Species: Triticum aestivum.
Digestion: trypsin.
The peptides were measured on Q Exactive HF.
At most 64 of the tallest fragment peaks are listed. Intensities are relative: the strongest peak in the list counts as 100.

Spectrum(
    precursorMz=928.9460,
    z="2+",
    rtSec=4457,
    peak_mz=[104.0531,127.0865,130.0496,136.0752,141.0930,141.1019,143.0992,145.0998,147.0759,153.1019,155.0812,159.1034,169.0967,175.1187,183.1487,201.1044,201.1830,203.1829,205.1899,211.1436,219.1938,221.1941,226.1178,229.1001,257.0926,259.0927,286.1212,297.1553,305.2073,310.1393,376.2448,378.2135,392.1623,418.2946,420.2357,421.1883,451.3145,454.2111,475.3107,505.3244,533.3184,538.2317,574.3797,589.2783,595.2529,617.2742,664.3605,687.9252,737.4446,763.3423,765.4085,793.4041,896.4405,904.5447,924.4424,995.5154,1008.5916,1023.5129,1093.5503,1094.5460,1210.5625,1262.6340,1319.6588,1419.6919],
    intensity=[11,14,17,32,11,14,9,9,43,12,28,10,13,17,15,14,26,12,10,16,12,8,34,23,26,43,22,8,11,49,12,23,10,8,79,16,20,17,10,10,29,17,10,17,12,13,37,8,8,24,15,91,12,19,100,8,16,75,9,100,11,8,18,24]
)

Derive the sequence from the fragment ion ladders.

Taking the precursor at m/z 928.9460 with its charge of 2+, we get a neutral mass of 1855.877 Da.

Beginning at water plus a proton (19.018), read the y ions from the C-terminus:
y1 147.0759: +128.0581 = Q
y2 310.1393: +163.0634 = Y
y4 538.2317: +228.0924 = a gap that fits D + L/I, or E + V, or M + P, or N + N (order open)
y5 595.2529: +57.0212 = G
y7 763.3423: +168.0894 = a gap that fits A + P (order open)
Mass difference, last y ion to MH+: 1093.54 = a gap, left open

b series | from N-terminus | start H+ (1.007):
b1 420.2357: +419.2284 = D with the terminal +304.21
b2 533.3184: +113.0827 = L/I
b3 664.3605: +131.0421 = M
b4 793.4041: +129.0436 = E
b5 924.4424: +131.0383 = M
b6 1023.5129: +99.0705 = V
b7 1094.5460: +71.0331 = A
b9 1262.6340: +168.0880 = a gap that fits A + P (order open)
b10 1319.6588: +57.0248 = G

So far the sequence reads (itraq8)-DLMEMVA[168.0880]G[228.0924]YQ, with masses in place of the unread parts. L stands for leucine or isoleucine, which have the same mass.

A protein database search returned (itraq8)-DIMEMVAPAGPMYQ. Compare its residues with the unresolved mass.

PA weighs 168.090, for the gap of 168.0880.
PM weighs 228.093, for the gap of 228.0924.
The whole peptide comes to 1855.883 Da, against 1855.877 measured.

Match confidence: 0.99
Fragment annotation: imm(M) (104.05), int(GP-CO) (127.09), y1-NH3 (130.05), imm(Y) (136.08), int(AP-CO) (141.10), y1 (147.08), int(GP) (155.08), int(AP) (169.10), int(PM-CO) (201.10), int(PAG) (226.12), int(PM) (229.10), int(GPM) (286.12), int(APAG) (297.16), y2 (310.14), int(PMY) (392.16), b1 (420.24), int(PAGPM) (454.21), a2 (505.32), b2 (533.32), y4 (538.23), y5 (595.25), int(PAGPMY) (617.27), b3 (664.36), y7 (763.34), a4 (765.41), b4 (793.40), b5 (924.44), a6 (995.52), b6 (1023.51), b7 (1094.55), b9 (1262.63), b10 (1319.66)